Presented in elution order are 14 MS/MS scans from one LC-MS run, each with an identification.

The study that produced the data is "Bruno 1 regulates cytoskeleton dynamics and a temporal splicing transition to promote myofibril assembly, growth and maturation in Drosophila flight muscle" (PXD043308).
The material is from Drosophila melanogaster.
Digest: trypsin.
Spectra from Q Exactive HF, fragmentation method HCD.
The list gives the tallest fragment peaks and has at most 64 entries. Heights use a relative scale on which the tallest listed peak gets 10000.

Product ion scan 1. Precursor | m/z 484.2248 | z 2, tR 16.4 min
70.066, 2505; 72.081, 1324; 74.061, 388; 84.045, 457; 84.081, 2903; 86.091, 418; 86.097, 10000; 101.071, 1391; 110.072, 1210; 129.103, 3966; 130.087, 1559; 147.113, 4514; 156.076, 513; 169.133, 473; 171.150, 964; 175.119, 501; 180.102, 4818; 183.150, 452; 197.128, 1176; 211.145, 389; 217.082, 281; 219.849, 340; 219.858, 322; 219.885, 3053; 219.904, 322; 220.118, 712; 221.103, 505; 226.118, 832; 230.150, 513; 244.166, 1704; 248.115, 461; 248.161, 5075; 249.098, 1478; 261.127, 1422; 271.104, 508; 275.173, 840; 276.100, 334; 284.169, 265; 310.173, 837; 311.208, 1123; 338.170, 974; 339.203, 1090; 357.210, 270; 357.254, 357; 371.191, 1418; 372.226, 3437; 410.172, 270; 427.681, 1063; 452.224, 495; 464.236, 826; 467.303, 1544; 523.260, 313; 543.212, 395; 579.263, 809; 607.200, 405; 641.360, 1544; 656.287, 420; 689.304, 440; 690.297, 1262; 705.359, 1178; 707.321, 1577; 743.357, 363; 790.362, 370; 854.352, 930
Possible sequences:
  IM(ox)QDTDTK, confident, 99%
Chemical formula: C38H66N10O17S
Intensity explained: 50%
Protein: IGF-II mRNA-binding protein, isoform L (Imp, M9NF14)
Order not fixed by the main ion series: T5-D6
Marked peaks:
147.113  y1
248.161  y2
464.236  y4
579.263  y5
707.321  y6
854.352  y7
427.681  y7++
261.127  b2
129.103  y1-H2O
130.087  y1-NH3
230.150  y2-H2O
689.304  y6-H2O
690.297  y6-NH3
790.362  y7-CH4SO
197.128  b2-CH4SO
656.287  b6-CH4SO
452.224  precursor-CH4SO++
74.061  Imm-T
84.045  Imm-Q-NH3
84.081  Imm-K-NH3
86.097  Imm-L/I
101.071  Imm-Q

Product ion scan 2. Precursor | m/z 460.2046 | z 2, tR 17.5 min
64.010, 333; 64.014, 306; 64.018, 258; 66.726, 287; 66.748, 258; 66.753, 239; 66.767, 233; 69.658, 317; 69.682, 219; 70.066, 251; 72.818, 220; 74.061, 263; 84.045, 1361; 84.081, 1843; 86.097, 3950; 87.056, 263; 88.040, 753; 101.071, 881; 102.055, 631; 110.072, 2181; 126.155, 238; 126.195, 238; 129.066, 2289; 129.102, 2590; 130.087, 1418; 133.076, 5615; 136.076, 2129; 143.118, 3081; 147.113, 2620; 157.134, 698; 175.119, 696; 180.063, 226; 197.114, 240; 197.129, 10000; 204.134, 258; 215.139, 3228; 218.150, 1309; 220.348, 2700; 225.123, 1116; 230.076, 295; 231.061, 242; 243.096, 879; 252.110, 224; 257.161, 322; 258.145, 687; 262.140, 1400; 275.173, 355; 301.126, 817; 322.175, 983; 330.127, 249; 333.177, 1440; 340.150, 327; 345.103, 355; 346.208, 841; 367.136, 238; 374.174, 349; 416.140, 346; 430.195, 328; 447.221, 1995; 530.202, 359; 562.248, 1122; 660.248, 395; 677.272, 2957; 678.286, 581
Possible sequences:
  EIDDNADK, confident, 99%
Chemical formula: C36H58N10O18
Intensity explained: 41%
Order not fixed by the main ion series: E1-I2
Marked peaks:
147.113  y1
262.140  y2
333.177  y3
447.221  y4
562.248  y5
677.272  y6
129.102  y1-H2O
130.087  y1-NH3
430.195  y4-NH3
660.248  y6-NH3
225.123  b2-H2O
340.150  b3-H2O
102.055  a1
215.139  a2
345.103  DDN internal
416.140  DDNA internal
84.045  Imm-E-H2O
84.081  Imm-K-NH3
86.097  Imm-L/I
87.056  Imm-N
88.040  Imm-D

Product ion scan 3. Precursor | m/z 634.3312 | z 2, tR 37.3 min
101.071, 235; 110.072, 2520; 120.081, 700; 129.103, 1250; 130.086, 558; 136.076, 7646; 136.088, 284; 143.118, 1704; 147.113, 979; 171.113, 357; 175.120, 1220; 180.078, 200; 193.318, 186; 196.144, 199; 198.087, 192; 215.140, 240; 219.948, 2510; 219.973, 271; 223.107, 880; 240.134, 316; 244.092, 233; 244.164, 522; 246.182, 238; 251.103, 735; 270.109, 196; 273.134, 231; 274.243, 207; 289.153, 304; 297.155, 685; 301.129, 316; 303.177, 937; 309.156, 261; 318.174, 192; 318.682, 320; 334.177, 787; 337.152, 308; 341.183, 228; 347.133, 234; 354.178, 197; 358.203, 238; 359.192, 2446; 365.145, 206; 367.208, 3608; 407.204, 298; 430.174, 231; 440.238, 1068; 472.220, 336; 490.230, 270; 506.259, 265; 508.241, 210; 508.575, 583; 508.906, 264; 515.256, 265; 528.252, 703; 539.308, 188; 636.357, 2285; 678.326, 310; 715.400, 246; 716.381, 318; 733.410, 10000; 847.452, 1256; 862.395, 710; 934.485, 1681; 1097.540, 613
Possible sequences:
  GLYSNPPVHGAR, confident, 99%
Chemical formula: C56H86N18O16
Intensity explained: 67%
Order not fixed by the main ion series: G1-L2, G10-A11
Marked peaks:
175.120  y1
303.177  y3
440.238  y4
539.308  y5
636.357  y6
318.682  y6++
733.410  y7
367.208  y7++
847.452  y8
934.485  y9
1097.540  y10
171.113  b2
334.177  b3
716.381  y7-NH3
143.118  a2
223.107  YS-CO internal
251.103  YS internal
309.156  NPP internal
347.133  YSN-H2O internal
365.145  YSN internal
110.072  Imm-H
136.076  Imm-Y

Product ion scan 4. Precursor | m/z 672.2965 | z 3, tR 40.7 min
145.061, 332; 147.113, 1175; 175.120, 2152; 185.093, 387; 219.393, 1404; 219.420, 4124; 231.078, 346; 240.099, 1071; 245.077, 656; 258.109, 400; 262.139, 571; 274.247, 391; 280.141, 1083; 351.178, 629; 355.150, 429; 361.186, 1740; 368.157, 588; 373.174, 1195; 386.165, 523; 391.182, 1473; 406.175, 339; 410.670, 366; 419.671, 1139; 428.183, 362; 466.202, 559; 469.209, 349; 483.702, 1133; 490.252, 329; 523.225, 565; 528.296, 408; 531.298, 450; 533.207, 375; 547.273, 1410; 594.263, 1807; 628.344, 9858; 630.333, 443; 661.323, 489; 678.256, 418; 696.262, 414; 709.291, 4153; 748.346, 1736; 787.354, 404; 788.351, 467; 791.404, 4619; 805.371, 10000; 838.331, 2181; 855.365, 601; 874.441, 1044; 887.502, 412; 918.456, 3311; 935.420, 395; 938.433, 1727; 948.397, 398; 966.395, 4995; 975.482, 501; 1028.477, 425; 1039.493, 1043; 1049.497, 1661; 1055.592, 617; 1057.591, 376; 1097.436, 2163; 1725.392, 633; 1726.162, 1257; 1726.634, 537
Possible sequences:
  AAHADGADEQMLGSNGVEDK, confident, 99%
Chemical formula: C80H127N25O34S
Intensity explained: 55%
Protein: alpha-glucosidase (CD98hc, A0A0B4KGE4)
Order not fixed by the main ion series: A1-H3
Marked peaks:
147.113  y1
262.139  y2
391.182  y3
490.252  y4
547.273  y5
661.323  y6
748.346  y7
805.371  y8
918.456  y9
1049.497  y10
280.141  b3
351.178  b4
466.202  b5
523.225  b6
594.263  b7
709.291  b8
355.150  b8++
838.331  b9
419.671  b9++
966.395  b10
483.702  b10++
1097.436  b11
373.174  y3-H2O
787.354  y8-H2O
788.351  y8-NH3
410.670  b9-H2O++
145.061  GS internal
240.099  EQ-H2O internal
245.077  DE internal
258.109  EQ internal

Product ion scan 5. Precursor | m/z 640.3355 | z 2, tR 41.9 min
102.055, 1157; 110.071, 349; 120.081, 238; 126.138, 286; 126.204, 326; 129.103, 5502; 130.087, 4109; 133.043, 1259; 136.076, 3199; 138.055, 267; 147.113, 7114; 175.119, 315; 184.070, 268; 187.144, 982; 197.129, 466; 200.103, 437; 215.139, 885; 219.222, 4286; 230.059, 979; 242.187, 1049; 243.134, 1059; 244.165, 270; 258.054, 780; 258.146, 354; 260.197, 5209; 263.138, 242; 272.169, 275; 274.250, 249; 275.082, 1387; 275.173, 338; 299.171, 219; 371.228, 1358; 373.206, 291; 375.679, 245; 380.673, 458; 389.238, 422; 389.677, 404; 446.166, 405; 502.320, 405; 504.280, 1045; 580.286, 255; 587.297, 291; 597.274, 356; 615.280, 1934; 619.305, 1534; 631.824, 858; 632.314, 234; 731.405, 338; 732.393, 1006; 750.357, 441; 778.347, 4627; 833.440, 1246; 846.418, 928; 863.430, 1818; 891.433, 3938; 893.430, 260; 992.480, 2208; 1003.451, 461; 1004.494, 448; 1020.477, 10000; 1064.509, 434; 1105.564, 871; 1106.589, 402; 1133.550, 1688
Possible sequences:
  RNENTYLELK, confident, 99%
Chemical formula: C55H90N16O19
Intensity explained: 72%
Protein: Synaptic plasticity regulator PANTS (Dmel\CG15908, Q4QPU3)
Order not fixed by the main ion series: R1-T5
Marked peaks:
147.113  y1
260.197  y2
389.238  y3
502.320  y4
615.280  b5
778.347  b6
389.677  b6++
891.433  b7
1020.477  b8
1133.550  b9
129.103  y1-H2O
130.087  y1-NH3
242.187  y2-H2O
371.228  y3-H2O
992.480  y8-NH3
1105.564  y9-H2O
597.274  b5-H2O
380.673  b6-H2O++
1003.451  b8-NH3
750.357  a6
863.430  a7
631.824  precursor-NH3++
215.139  LE-CO internal
243.134  LE internal
102.055  Imm-E
136.076  Imm-Y

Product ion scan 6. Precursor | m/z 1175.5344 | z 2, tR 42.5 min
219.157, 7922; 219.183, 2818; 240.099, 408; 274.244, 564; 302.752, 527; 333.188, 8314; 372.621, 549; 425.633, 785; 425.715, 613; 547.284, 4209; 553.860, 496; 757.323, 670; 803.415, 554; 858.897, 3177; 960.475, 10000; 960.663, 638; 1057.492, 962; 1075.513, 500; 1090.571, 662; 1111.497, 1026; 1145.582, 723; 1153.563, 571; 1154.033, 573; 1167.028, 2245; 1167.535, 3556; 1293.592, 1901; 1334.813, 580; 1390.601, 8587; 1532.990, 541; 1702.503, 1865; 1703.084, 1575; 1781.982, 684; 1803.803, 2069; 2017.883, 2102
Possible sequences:
  VQYQDNNQERDLGQDVDTGR, fairly confident, 90%
Chemical formula: C94H148N32O39
Intensity explained: 63%
Protein: Fat-body protein 1 (Fbp1, Q04691)
Order not fixed by the main ion series: V1-D5, N6-R10, L12-D15, V16-D17, T18-R20
Marked peaks:
333.188  y3
547.284  y5
960.475  y9
1075.513  y10
858.897  y15++
1390.601  b11
1803.803  b15
2017.883  b17
1057.492  y10-H2O
1167.028  precursor-NH3++
1167.535  precursor-NH3++ isotope

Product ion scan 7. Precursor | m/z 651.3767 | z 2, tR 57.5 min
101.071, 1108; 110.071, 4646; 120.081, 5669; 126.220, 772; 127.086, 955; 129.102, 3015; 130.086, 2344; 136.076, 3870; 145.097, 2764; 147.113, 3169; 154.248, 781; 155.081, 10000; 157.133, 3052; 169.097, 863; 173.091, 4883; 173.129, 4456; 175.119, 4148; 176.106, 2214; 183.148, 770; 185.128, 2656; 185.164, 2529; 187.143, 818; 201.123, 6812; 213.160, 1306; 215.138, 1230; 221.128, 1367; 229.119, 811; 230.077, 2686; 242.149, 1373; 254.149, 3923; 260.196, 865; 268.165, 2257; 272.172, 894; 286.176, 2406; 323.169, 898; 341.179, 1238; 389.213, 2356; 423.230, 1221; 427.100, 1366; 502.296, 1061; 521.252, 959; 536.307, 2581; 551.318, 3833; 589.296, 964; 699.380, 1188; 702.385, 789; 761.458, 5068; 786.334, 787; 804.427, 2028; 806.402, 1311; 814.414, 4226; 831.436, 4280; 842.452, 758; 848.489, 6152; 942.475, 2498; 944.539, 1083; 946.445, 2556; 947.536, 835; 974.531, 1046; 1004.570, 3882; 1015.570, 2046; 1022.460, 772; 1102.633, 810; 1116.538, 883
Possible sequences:
  SLPGVSPVAYAIK, confident, 99%
Chemical formula: C61H100N14O17
Intensity explained: 34%
Protein: AT03632p (Dmel\CG6310, Q8T4C9)
Order not fixed by the main ion series: S1-L2, G4-V5, P7-A11
Marked peaks:
147.113  y1
260.196  y2
761.458  y7
848.489  y8
1004.570  y10
551.318  y11++
201.123  b2
129.102  y1-H2O
130.086  y1-NH3
173.129  a2
254.149  PGV internal
268.165  LPG internal
341.179  PGVS internal
136.076  Imm-Y

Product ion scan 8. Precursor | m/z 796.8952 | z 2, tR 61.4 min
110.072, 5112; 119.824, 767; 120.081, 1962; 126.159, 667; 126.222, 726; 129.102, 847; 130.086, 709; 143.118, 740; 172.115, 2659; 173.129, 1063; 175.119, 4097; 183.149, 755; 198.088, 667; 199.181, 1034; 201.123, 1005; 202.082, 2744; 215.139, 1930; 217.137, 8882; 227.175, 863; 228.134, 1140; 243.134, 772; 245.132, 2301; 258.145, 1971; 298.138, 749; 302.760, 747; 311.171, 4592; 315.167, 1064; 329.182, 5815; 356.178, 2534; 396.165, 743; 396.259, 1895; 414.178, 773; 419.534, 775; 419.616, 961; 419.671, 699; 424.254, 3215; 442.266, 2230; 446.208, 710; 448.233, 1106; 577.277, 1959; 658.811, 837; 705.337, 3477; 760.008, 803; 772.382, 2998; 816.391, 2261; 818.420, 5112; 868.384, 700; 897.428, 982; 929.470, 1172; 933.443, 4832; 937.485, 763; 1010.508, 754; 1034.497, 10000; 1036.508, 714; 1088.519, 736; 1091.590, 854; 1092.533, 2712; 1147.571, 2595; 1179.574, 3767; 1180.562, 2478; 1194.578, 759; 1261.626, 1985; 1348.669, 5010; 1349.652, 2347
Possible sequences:
  MLSNLTDLQEC(cam)IR, confident, 99%
Chemical formula: C65H113N19O23S2
Intensity explained: 48%
Order not fixed by the main ion series: M1-L2, C11-I12
Marked peaks:
175.119  y1
448.233  y3
577.277  y4
705.337  y5
818.420  y6
933.443  y7
1034.497  y8
1147.571  y9
1261.626  y10
1348.669  y11
245.132  b2
446.208  b4
217.137  a2
311.171  NLT-H2O internal
315.167  LSN internal
329.182  NLT internal

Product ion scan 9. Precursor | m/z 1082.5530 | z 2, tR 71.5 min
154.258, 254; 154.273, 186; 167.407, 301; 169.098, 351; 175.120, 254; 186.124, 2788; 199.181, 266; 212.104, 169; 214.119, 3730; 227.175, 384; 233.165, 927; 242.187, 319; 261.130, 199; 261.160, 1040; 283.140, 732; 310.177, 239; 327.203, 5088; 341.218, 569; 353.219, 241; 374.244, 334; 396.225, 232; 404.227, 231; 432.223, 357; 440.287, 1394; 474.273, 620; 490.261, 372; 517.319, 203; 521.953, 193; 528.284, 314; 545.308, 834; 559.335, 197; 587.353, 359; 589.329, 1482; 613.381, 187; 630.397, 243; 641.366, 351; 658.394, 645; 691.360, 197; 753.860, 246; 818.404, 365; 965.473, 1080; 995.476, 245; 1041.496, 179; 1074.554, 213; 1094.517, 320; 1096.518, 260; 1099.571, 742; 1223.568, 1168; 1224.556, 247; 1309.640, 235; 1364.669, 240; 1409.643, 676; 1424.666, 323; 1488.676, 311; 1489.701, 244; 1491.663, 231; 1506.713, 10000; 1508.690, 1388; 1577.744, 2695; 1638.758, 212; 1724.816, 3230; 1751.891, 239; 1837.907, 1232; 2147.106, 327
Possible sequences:
  NVIIFAPSVEEFGGDVSVER, confident, 99%
Chemical formula: C97H150N24O32
Intensity explained: 78%
Protein: Dolichyl-diphosphooligosaccharide--protein glycosyltransferase 48 kDa subunit (Ost48, Q24319)
Order not fixed by the main ion series: N1-V2, S8-V9, G13-D15, S17-E19
Marked peaks:
175.120  y1
490.261  y4
589.329  y5
818.404  y8
965.473  y9
1094.517  y10
1223.568  y11
1409.643  y13
1506.713  y14
753.860  y14++
1577.744  y15
1724.816  y16
1837.907  y17
214.119  b2
327.203  b3
440.287  b4
587.353  b5
658.394  b6
1489.701  y14-NH3
310.177  b3-NH3
641.366  b6-NH3
186.124  a2
630.397  a6
169.098  AP internal
199.181  II-CO internal
227.175  II internal
233.165  IF-CO internal
261.160  IF internal
374.244  IIF internal

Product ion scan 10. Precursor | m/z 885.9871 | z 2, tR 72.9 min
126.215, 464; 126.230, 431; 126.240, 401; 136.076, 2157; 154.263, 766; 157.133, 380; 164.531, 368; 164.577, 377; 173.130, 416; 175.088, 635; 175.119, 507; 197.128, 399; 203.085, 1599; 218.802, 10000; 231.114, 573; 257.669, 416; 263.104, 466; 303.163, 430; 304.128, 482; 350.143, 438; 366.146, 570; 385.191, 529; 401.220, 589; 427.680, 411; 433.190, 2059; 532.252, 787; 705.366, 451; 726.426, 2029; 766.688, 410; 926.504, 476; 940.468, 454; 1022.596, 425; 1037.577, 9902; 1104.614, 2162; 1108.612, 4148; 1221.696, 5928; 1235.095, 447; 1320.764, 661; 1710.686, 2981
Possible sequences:
  MAFTVIAPVDLNLNPR, fairly confident, 90%
Chemical formula: C80H131N21O22S
Intensity explained: 49%
Protein: LD44267p (Dmel\CG1105, Q9VI53)
Order not fixed by the main ion series: M1-A2, F3-T4, P8-D10, L11-P15
Marked peaks:
175.119  y1
726.426  y6
1037.577  y9
1108.612  y10
1221.696  y11
1320.764  y12
203.085  b2
433.190  b4-H2O
175.088  a2
197.128  PV internal

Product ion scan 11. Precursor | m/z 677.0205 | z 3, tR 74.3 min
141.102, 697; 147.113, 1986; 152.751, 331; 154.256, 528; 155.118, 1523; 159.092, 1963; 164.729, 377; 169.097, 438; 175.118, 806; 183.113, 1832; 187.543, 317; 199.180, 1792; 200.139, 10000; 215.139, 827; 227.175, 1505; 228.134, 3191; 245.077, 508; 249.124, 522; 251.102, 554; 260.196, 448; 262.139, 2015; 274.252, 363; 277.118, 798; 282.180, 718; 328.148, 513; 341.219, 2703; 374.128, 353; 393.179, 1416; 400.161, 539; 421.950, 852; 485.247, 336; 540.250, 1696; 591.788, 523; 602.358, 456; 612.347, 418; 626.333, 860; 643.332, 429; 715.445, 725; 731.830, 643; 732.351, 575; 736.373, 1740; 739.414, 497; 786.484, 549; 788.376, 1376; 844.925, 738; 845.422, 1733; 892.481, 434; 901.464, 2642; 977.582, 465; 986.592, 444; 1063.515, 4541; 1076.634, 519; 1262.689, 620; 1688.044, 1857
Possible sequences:
  NLLLLFDHPTEPVFMDK, confident, 99%
Chemical formula: C95H145N21O26S
Intensity explained: 61%
Order not fixed by the main ion series: N1-L2, F6-H8, P9-E11, P12-V13
Marked peaks:
147.113  y1
262.139  y2
393.179  y3
540.250  y4
736.373  y6
1063.515  y9
731.830  y12++
788.376  y13++
844.925  y14++
901.464  y15++
228.134  b2
341.219  b3
591.788  y10-H2O++
200.139  a2
199.180  LL-CO internal
227.175  LL internal
328.148  PTE internal
400.161  FDH internal

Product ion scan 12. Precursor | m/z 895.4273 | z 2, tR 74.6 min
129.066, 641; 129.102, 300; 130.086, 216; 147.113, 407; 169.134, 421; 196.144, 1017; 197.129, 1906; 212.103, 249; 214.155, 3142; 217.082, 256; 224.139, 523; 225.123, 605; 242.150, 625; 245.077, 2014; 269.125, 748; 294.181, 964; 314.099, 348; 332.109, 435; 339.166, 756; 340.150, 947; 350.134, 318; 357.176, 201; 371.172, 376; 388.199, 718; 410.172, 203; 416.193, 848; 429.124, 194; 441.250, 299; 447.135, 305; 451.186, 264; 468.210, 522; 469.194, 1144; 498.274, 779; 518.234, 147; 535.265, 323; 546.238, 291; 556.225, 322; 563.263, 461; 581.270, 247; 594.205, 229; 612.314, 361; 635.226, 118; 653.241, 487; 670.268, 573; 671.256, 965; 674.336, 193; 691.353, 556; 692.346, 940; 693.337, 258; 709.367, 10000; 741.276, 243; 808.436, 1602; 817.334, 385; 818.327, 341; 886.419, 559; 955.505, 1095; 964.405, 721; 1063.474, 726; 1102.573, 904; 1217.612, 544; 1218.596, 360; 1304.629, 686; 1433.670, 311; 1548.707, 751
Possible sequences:
  QIDESDFFVPNGFFK, confident, 99%
Chemical formula: C85H116N18O25
Intensity explained: 85%
Protein: Larval serum protein 1 gamma chain (Lsp1gamma, P11997)
Order not fixed by the main ion series: Q1-I2, S5-D6
Marked peaks:
147.113  y1
294.181  y2
441.250  y3
498.274  y4
612.314  y5
709.367  y6
808.436  y7
955.505  y8
1102.573  y9
1304.629  y11
1433.670  y12
1548.707  y13
242.150  b2
357.176  b3
129.102  y1-H2O
130.086  y1-NH3
692.346  y6-NH3
224.139  b2-H2O
225.123  b2-NH3
339.166  b3-H2O
340.150  b3-NH3
468.210  b4-H2O
469.194  b4-NH3
556.225  b5-NH3
670.268  b6-H2O
671.256  b6-NH3
817.334  b7-H2O
818.327  b7-NH3
964.405  b8-H2O
1063.474  b9-H2O
214.155  a2
886.419  precursor-H2O++
169.134  VP-CO internal
197.129  VP internal
212.103  PN internal
217.082  ES internal
245.077  DE internal
269.125  PNG internal
314.099  DES-H2O internal
332.109  DES internal
350.134  SDF internal
410.172  DFF internal
416.193  PNGF internal
447.135  DESD internal
563.263  PNGFF internal

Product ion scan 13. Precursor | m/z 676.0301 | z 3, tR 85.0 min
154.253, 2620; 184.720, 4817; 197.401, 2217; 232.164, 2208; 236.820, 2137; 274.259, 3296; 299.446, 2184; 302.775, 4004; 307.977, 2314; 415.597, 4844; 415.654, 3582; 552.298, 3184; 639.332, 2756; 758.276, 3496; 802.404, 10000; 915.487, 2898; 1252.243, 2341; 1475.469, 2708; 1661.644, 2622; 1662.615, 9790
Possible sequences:
  LLNDAETLQLLYSYLEK, fairly confident, 90%
Chemical formula: C93H148N20O30
Intensity explained: 25%
Protein: Fiery mountain, isoform D (fmt, M9PEH8)
Order not fixed by the main ion series: L1-L10, Y14-K17
Marked peaks:
552.298  y4
639.332  y5
802.404  y6
915.487  y7

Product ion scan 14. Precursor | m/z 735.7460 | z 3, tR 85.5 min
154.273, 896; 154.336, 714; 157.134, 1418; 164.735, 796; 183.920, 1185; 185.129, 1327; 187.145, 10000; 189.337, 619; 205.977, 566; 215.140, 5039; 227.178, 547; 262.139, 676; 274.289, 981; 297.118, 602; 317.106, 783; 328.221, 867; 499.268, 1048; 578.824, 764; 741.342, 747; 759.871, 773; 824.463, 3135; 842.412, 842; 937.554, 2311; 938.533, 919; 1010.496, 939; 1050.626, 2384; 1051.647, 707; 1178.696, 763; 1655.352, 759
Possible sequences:
  TLLAQANSDLQLIAQHLLDK, fairly confident, 90%
Chemical formula: C97H165N27O31
Intensity explained: 68%
Protein: Dynactin subunit 1 (DCTN1-p150, P13496)
Order not fixed by the main ion series: T1-L2, A4-L10, A14-L18, D19-K20
Marked peaks:
262.139  y2
824.463  y7
937.554  y8
1050.626  y9
1178.696  y10
215.140  b2
328.221  b3
1010.496  b10-NH3
187.145  a2
157.134  LA-CO internal
185.129  LA internal
227.178  LL internal